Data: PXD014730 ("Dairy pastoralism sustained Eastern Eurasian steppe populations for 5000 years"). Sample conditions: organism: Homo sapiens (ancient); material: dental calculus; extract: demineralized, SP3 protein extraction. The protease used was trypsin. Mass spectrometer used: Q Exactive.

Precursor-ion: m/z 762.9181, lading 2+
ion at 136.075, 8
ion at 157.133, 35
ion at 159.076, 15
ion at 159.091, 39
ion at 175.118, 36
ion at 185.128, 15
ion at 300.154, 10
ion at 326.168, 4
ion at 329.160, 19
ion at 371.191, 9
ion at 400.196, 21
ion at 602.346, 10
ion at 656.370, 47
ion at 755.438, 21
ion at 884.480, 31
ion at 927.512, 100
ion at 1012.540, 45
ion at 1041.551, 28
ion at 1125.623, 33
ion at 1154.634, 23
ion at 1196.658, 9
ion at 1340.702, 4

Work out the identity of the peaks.
y1 +R at 175.118 | y6 at 656.370 | y7 +V at 755.438 | y8 +E at 884.480 | y9 +Q at 1012.540 | y10 +L at 1125.623 | y11 +A at 1196.658 | b3 +AAW at 329.160 | b4 +A at 400.196 | int AL-28 at 157.133 | int AL at 185.128 | int EVP at 326.168 | int LQE at 371.191 | immonium W at 159.091

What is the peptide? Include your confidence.
AAWALQEVPALAER
Estimated probability: 0.90